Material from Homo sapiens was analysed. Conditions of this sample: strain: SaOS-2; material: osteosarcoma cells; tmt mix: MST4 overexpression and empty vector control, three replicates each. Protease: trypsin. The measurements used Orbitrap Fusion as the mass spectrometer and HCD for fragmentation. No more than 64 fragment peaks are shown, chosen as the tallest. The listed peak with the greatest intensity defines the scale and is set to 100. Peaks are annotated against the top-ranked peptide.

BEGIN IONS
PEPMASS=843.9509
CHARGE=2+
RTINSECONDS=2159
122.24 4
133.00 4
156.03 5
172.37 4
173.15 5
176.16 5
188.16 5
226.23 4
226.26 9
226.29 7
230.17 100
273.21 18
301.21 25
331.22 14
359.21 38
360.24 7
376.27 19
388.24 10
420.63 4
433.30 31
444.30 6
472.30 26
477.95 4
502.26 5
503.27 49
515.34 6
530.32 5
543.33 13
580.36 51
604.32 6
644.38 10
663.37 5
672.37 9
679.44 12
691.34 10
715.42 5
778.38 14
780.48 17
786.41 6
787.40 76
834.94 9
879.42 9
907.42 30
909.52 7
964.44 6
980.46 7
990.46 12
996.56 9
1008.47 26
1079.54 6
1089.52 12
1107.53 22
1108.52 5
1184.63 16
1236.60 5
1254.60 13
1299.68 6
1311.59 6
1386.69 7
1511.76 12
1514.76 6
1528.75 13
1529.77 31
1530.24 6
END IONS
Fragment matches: 376.27 (y1), 433.30 (y2), 580.36 (y3), 679.44 (y4), 780.48 (y5), 909.52 (y6), 996.56 (y7), 1184.63 (y9), 1386.69 (y11), 301.21 (b1), 388.24 (b2), 503.27 (b3), 604.32 (b4), 691.34 (b5), 778.38 (b6), 907.42 (b7), 1008.47 (b8), 1107.53 (b9), 1254.60 (b10), 990.46 (b8-H2O), 1089.52 (b9-H2O), 1236.60 (b10-H2O), 273.21 (a1), 360.24 (a2), 879.42 (a7), 1079.54 (a9), 834.94 (prec-H2O++), 230.17 (cleaved tag)
Top hit: [+229.1629]-ASDTSSETVFGK[+229.1629]
Chance of being right: 99%
Modified residues: a TMT 6/10/11-plex tag on the N-terminus and a TMT 6/10/11-plex tag on K12
Chemical formula: C67[13C]8H121N15[15N]2O26
Calculated monoisotopic mass: 1685.8878 Da
Precursor error: -0.3 ppm
Intensity explained: 59%
Bond coverage: 11 of 11
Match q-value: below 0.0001
From protein: Leucine zipper protein 1 (LUZP1, Q86V48)
Position in protein: 530-541
Order not fixed by the main ion series: none